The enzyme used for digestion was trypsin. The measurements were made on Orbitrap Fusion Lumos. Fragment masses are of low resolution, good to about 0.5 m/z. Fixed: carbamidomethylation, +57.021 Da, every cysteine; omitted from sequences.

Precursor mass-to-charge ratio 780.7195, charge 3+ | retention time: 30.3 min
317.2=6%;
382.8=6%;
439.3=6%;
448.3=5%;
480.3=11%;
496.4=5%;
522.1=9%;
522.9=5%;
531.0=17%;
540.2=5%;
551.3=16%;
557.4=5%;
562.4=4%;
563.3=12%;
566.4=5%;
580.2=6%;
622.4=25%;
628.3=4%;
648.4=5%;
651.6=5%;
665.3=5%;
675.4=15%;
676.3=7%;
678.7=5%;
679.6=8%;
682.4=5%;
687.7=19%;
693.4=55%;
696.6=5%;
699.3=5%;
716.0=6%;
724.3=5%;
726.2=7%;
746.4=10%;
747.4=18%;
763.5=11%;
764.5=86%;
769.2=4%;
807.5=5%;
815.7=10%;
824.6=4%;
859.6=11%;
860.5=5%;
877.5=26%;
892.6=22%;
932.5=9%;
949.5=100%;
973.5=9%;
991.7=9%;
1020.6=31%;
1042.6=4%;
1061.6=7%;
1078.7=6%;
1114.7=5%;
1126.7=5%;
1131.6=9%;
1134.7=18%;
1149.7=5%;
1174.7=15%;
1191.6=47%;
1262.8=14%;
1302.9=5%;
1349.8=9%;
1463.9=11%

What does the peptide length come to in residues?
The peptide has 25 residues.

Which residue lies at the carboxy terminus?
Arginine (R).

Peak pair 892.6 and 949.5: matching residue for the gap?
The observed gap, 56.9, agrees with the residue mass of glycine (G), 57.0.

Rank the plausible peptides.
QHGAADIALNSAGNAGQAAAAYAAR - high

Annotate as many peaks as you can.
949.5 (y10) | 764.5 (y8 or b8) | 693.4 (y7 or b7) | 1191.6 (y13) | 1020.6 (y11) | 877.5 (b9) | 622.4 (y6) | 892.6 (y9) | 687.7 (b15-H2O++) | 747.4 (b8-NH3 or y8-NH3) | 1134.7 (y12) | 531.0 (b11-H2O++) | 551.3 (y5) | 675.4 (y15++ or b7-H2O) | 1262.8 (y14) | 563.3 (b6-NH3) | 480.3 (y4) | 859.6 (b9-H2O) | 1463.9 (y16) | 815.7 (b18-H2O++ or y18-H2O++) | 746.4 (b8-H2O or y8-H2O) | 991.7 (b10) | 1349.8 (y15) | 932.5 (y10-NH3) | 1131.6 (b12-H2O) | 973.5 (b10-H2O) | 1061.6 (b11-NH3) | 317.2 (y3) | 716.0 (b16-H2O++) | 439.3 (b9++) | 580.2 (b6) | 1078.7 (b11) | 696.6 (b15++) | 1149.7 (b12) | 566.4 (b12-H2O++) | 496.4 (b10++) | 448.3 (b5-NH3) | 562.4 (b6-H2O)

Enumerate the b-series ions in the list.
b6, b9, b10, b11, b12 and b15.

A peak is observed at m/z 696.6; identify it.
The ion observed at m/z 696.6 is b15++. It represents the first 15 residues (QHGAADIALNSAGNA), charge 2+.

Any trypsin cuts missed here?
No missed cleavages.

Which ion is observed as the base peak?
m/z 949.5 = y10; the last 10 residues (GQAAAAYAAR), charge 1+.